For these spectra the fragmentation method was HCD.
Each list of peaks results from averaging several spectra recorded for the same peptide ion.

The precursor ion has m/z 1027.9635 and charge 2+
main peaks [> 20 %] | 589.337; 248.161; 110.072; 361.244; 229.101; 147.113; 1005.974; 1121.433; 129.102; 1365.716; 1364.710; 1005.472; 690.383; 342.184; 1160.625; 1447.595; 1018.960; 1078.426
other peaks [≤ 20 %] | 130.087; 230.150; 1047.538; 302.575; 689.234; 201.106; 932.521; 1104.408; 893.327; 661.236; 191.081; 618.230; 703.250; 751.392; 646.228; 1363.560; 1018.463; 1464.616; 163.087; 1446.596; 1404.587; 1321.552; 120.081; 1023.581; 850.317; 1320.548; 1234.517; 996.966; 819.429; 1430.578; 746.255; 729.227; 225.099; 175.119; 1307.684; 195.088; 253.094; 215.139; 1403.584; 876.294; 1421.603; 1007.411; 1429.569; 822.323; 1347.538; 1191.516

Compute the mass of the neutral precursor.
A neutral mass of 2053.912 Da follows from (m/z − 1.00728) × 2.

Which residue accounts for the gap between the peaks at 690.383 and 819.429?
A residue mass of 129.043, that of glutamate (E), matches the observed gap of 129.046.

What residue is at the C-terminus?
K (lysine).

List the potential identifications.
#1 FMDDHGF[+44.9851]LDIETPMLTK, secure

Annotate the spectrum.
imm(H) = 110.07, imm(F) = 120.08, y1-H2O = 129.10, y1-NH3 = 130.09, y1 = 147.11, HG internal = 195.09, PM-CO internal = 201.11, LT internal = 215.14, DH-CO internal = 225.10, PM internal = 229.10, y2-H2O = 230.15, y2 = 248.16, DH internal = 253.09, PML internal = 342.18, y3 = 361.24, y5 = 589.34, a5 = 618.23, b5 = 646.23, y6 = 690.38, b6 = 703.25, y7 = 819.43, parent-H2O^2 = 1018.96, y9 = 1047.54, y10 = 1160.63, b11-H2O = 1347.54